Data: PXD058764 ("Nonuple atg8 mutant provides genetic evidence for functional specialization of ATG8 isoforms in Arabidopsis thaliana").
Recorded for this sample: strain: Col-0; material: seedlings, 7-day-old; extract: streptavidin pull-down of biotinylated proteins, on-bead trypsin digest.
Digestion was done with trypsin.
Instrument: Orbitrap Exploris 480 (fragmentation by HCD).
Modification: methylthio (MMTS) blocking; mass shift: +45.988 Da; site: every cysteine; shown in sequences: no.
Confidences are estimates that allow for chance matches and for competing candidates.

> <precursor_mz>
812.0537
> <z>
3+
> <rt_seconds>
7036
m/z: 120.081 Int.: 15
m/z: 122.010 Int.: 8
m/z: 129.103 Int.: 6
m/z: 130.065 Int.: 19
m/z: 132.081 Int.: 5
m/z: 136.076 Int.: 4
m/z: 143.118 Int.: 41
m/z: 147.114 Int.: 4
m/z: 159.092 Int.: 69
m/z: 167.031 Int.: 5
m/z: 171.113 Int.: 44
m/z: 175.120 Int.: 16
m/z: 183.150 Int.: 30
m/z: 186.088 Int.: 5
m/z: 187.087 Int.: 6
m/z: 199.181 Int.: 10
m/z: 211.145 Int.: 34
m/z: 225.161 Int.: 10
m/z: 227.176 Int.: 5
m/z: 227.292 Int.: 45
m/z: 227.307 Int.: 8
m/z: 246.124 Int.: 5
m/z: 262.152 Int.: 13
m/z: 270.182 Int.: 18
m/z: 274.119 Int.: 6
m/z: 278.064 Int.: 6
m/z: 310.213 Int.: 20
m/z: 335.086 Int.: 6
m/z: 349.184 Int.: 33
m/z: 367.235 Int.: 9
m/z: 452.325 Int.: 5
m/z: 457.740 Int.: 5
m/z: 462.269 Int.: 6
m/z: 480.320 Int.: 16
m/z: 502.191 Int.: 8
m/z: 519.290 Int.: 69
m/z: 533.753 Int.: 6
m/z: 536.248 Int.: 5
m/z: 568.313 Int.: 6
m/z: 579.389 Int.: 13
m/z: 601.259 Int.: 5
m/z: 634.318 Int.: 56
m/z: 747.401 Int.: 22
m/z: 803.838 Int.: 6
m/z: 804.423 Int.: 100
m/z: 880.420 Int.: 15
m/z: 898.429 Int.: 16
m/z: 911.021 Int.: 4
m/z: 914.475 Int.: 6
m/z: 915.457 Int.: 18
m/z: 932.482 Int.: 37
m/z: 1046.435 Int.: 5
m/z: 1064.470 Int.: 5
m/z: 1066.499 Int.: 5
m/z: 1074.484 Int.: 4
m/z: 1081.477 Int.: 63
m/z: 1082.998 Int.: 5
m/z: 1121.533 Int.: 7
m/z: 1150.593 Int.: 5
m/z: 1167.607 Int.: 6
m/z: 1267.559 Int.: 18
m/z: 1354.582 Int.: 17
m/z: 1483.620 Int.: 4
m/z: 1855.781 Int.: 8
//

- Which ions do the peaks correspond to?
  y1+ +R at 175.12; y2+ +S at 262.15; y3+ +S at 349.18; y4+ +L at 462.27; y5+ +G at 519.29; y6+ +D at 634.32; y7+ +L at 747.40; y8+ +G at 804.42; y9+ +Q at 932.48; y10+ +C at 1081.48; y11+ +W at 1267.56; y12+ +S at 1354.58; y17+ at 1855.78; y20++ +PLV at 1083.00; b2+ +GL at 171.11; b3+ +V at 270.18; b4+ +P at 367.24; b5+ +L at 480.32; b6+ +V at 579.39; b12+ at 1167.61; y9-H2O+ at 914.48; y9-NH3+ at 915.46; y9-H2O++ at 457.74; y20-NH3++ at 1074.48; a2+ at 143.12; a5+ at 452.33; PL-CO internal at 183.15; QG internal at 186.09; PL internal at 211.15; SW-CO internal at 246.12; SW internal at 274.12; CQ internal at 278.06; LVP internal at 310.21; CQG internal at 335.09; PLVGSN internal at 568.31; imm. W at 159.09

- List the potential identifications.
  1) GLVPLVGSNNESWCQGLDGLSSR, 99%

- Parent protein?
  Fructose-bisphosphate aldolase 2, chloroplastic (FBA2, Q944G9), residues 150 to 172; number of other genes with the same peptide: 1.

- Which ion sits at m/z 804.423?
  At m/z 804.423: y8+, corresponding to the last 8 residues (GLDGLSSR), charge 1+.

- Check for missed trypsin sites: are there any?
  Missed sites: 0.